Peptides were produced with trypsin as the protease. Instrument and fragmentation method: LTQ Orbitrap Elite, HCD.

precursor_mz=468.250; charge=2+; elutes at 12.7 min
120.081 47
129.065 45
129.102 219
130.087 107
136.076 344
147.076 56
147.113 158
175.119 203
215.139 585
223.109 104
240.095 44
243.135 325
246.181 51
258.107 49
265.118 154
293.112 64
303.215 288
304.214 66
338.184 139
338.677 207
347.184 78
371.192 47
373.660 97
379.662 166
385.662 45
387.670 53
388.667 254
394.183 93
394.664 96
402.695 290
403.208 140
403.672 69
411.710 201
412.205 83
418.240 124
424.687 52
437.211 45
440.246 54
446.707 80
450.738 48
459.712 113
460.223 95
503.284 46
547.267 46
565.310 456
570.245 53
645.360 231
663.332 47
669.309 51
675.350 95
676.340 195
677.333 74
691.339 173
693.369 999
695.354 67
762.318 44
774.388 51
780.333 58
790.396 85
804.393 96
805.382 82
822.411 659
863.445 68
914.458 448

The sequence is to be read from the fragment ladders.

A precursor at m/z 468.250 with charge 2+ means a neutral mass of 934.485 Da.

Series: y; read from: C-terminus; start: water plus a proton (19.018):
y1 147.113: +128.095 = K
y2 303.215: +156.102 = R
y3 418.240: +115.025 = D
y4 565.310: +147.070 = F
y5 693.369: +128.059 = Q
y6 822.411: +129.042 = E
What is left from the last y ion to MH+: 113.08 = L/I

The b ions, taken from the N-terminus, build up from a proton (1.007):
b2 243.135: +242.128 = a gap that fits E + L/I, or K + N (order open)
b3 371.192: +128.057 = Q

IEQFDRK matches; calculated mass 934.487 Da. These steps cannot tell L from I.

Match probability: 99%
Fragment matches: 147.11 -> y1+; 303.22 -> y2+; 418.24 -> y3+; 565.31 -> y4+; 693.37 -> y5+; 347.18 -> y5++; 822.41 -> y6+; 411.71 -> y6++; 243.14 -> b2+; 371.19 -> b3+; 129.10 -> y1-H2O+; 130.09 -> y1-NH3+; 675.35 -> y5-H2O+; 676.34 -> y5-NH3+; 338.18 -> y5-H2O++; 338.68 -> y5-NH3++; 804.39 -> y6-H2O+; 805.38 -> y6-NH3+; 215.14 -> a2+; 258.11 -> internal EQ; 547.27 -> internal QFDR; 120.08 -> imm(F)